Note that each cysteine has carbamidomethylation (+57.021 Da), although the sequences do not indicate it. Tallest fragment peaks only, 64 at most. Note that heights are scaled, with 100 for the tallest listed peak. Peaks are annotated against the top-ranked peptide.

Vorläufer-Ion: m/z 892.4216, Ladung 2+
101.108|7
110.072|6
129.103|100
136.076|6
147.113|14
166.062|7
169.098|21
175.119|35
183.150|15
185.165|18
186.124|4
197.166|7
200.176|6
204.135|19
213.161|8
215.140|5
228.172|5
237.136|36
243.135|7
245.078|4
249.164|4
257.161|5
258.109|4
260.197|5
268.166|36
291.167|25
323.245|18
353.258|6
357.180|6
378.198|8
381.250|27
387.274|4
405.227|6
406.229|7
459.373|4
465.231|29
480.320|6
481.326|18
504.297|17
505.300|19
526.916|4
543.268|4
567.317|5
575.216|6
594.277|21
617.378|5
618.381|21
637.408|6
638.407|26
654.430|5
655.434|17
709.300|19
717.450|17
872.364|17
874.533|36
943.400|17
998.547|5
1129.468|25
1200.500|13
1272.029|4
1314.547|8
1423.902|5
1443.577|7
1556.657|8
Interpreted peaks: 129.103: y1-H2O; 465.231: y5; 1129.468: y11; 291.167: y3; 594.277: y6; 709.300: y7; 204.135: y2; 323.245: b3-H2O; 872.364: y8; 943.400: y9; 147.113: y1; 1200.500: y12; 378.198: y4; 1556.657: y15; 1314.547: y13; 101.108: a1; 1443.577: y14; 200.176: a2; 136.076: imm Y; 357.180: int(LEN); 228.172: b2; 567.317: b5-NH3; 186.124: y2-H2O; 258.109: int(AGE)
Top hit: KVLENAGEAYDESSSGK
How sure: very high, 99%
Not ruled out: none close
Modifications: none; Chemical formula: C74H118N20O31; Error: +0.8 ppm; Share of listed intensity explained: 44%; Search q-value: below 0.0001; Observed mass: 1782.829 Da; Stretches of unproven order: K1-V2, G7-E8

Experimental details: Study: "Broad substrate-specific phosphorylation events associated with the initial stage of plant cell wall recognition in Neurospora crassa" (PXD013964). Derived from Neurospora crassa. Sample details: strain: FGSC 2489; genotype: wild type; medium: Vogel's salts, pre-grown on 2% sucrose; treatment: D-galacturonic acid + L-rhamnose; dose: 1 mM each; time: 2 minute. Protease for the digest: trypsin. Data acquired on Q Exactive.